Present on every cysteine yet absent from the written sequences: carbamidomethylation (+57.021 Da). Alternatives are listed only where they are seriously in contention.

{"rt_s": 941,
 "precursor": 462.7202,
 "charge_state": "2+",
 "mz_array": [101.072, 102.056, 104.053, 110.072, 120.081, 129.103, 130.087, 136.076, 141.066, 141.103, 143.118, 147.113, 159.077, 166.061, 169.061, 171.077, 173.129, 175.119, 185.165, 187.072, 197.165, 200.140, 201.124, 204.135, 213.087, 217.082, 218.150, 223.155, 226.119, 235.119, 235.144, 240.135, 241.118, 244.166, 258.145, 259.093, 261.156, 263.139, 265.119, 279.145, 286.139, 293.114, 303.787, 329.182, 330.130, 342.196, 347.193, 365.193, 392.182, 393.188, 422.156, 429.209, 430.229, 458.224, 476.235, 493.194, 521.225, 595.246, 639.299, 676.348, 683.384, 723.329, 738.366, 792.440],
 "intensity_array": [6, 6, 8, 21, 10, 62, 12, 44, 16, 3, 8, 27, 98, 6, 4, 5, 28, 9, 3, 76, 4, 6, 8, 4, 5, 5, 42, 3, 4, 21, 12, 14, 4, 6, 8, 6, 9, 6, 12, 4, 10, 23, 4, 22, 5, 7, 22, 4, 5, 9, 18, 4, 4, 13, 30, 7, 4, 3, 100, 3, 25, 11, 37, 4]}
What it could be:
#1 DAVYEEAK (confidence 0.99)
Formula: C40H61N9O16 | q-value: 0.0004 | Stretches of unproven order: D1-A2
Peaks accounted for: 147.11: y1; 218.15: y2; 347.19: y3; 476.24: y4; 639.30: y5; 738.37: y6; 187.07: b2; 286.14: b3; 129.10: y1-H2O; 130.09: y1-NH3; 200.14: y2-H2O; 201.12: y2-NH3; 329.18: y3-H2O; 458.22: y4-H2O; 169.06: b2-H2O; 159.08: a2; 258.15: a3; 235.14: internal-VY-CO; 259.09: internal-EE; 263.14: internal-VY; 265.12: internal-YE-CO; 293.11: internal-YE; 330.13: internal-EEA; 392.18: internal-VYE; 422.16: internal-YEE; 493.19: internal-YEEA; 521.23: internal-VYEE; 102.06: imm E; 136.08: imm Y

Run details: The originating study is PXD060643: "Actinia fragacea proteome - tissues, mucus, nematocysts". The sample under study is from Actinia fragacea. The sample: extract: SDT buffer protein extract, trypsin digest. Digestion protease: trypsin. Which instrument and fragmentation? Q Exactive HF and HCD.